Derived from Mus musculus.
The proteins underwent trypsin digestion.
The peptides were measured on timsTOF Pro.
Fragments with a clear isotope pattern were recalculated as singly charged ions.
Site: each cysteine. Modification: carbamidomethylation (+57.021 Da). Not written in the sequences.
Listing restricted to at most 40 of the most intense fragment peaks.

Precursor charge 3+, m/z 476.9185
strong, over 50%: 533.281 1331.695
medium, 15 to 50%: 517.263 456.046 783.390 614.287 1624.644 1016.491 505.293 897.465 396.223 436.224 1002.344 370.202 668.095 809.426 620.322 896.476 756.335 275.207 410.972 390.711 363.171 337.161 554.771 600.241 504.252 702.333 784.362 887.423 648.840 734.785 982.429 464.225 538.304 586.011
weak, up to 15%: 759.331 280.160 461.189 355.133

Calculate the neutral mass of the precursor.
Mass (neutral) 1427.734 Da, computed as (m/z − 1.00728) × 3.

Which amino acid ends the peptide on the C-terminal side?
Lysine, written K.

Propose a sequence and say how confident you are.
PANIHIYDTEKK (very strong)

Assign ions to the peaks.
533.281	b5+
1331.695	y11+
517.263	y8++
783.390	y6+
1016.491	y8-NH3+
505.293	y4+
396.223	b4+
809.426	b7+
620.322	y5+
896.476	y7+
275.207	y2+
504.252	b9-H2O++

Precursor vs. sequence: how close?
Error in ppm: -5.0 (calculated m/z 476.9209).

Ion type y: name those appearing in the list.
y2, y4, y5, y6, y7, y8 and y11.

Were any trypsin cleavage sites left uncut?
1 missed: after K11.

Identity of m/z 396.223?
m/z 396.223 = b4+; the first 4 residues (PANI), charge 1+.